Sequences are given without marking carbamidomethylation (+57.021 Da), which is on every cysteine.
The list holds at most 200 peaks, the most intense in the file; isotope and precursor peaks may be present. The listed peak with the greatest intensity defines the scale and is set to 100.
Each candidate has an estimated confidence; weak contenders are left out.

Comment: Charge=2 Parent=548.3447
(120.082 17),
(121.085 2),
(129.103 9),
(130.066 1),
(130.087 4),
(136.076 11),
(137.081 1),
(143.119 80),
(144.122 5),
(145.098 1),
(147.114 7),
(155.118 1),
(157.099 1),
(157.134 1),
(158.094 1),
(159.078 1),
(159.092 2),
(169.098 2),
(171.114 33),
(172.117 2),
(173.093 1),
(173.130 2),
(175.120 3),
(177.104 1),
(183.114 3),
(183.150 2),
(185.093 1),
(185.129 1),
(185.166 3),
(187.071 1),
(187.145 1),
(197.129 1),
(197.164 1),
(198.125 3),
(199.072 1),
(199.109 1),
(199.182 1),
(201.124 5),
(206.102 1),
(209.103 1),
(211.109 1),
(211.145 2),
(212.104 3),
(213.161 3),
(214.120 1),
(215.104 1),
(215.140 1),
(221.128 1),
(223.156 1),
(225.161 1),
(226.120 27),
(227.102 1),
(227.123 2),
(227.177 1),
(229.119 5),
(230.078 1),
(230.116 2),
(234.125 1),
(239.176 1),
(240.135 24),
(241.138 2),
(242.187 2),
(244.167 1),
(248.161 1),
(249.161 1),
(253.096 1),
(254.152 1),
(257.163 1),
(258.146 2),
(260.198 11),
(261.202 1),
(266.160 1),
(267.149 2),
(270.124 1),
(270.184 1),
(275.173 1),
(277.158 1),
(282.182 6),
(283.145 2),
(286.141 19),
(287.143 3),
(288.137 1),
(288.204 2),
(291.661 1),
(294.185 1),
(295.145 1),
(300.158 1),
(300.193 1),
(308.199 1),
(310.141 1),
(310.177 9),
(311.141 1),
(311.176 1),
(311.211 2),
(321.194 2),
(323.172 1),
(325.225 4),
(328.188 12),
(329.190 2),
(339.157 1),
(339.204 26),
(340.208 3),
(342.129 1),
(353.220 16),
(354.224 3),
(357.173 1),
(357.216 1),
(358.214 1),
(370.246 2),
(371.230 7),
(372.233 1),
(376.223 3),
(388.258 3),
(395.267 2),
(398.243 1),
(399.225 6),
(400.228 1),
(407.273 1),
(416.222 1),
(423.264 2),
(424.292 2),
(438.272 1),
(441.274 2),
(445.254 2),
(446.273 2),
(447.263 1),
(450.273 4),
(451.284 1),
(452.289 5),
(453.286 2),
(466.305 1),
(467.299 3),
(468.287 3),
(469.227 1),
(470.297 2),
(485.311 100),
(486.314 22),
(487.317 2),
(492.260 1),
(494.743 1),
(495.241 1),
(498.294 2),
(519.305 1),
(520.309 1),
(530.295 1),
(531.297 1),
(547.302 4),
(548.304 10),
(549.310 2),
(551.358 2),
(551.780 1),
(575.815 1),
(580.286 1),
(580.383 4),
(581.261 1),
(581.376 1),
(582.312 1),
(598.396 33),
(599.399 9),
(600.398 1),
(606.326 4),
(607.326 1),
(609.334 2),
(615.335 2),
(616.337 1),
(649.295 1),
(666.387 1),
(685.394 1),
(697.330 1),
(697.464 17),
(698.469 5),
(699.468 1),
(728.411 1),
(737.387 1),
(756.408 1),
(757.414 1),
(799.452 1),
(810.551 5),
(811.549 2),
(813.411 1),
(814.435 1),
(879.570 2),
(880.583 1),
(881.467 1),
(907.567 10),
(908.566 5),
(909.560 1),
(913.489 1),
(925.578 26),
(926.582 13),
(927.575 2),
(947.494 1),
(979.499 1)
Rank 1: AVS(+27.99)LVLPQLK, probability 0.90
PTMs: formylation on S3 | Monoisotopic mass: 1094.6699 Da | Error: +4.5 ppm | Intensity explained: 71% | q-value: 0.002 | Order not fixed by the main ion series: A1-V2
Fragment annotation:
y1 147.114
y2 260.198
y3 388.258
y4 485.311
y5 598.396
y6 697.464
y7 810.551
y8 925.578
b2 171.114
b3 286.141
b4 399.225
b5 498.294
y1-H2O 129.103
y1-NH3 130.087
y2-H2O 242.187
y3-H2O 370.246
y3-NH3 371.230
y4-H2O 467.299
y4-NH3 468.287
y8-H2O 907.567
a2 143.119
a3 258.146
a5 470.297
internal LP-CO 183.150
internal LV-CO 185.166
internal PQ-CO 198.125
internal S(+27.99)L-CO 201.124
internal S(+27.99)L-H2O 211.109
internal LP 211.145
internal LV 213.161
internal VS(+27.99) 215.104
internal PQ 226.120
internal S(+27.99)L 229.119
internal VS(+27.99)L-H2O 310.177
internal VS(+27.99)L 328.188
internal LPQ 339.204
internal VLPQ 438.272
internal S(+27.99)LVL 441.274
internal LPQL 452.289
a2 M+1 144.122
b2 M+1 172.117
internal PQ M+1 227.123
y2 M+1 261.202
b3 M+1 287.143
internal VS(+27.99)L M+1 329.190
internal LPQ M+1 340.208
y3-NH3 M+1 372.233
b4 M+1 400.228
y4 M+1 486.314
y4 M+2 487.317
y5 M+1 599.399
y5 M+2 600.398
y6 M+1 698.469
y6 M+2 699.468
y7 M+1 811.549
y8-H2O M+1 908.566
y8 M+1 926.582

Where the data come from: The sample analysed here came from Arabidopsis thaliana. Sample conditions: strain: Col-0; genotype: wild type; material: seedlings (cotyledons); treatment: none (no lincomycin); time: 6 days after sowing; extract: soluble protein fraction. Digest: trypsin. Instrument used: Q Exactive.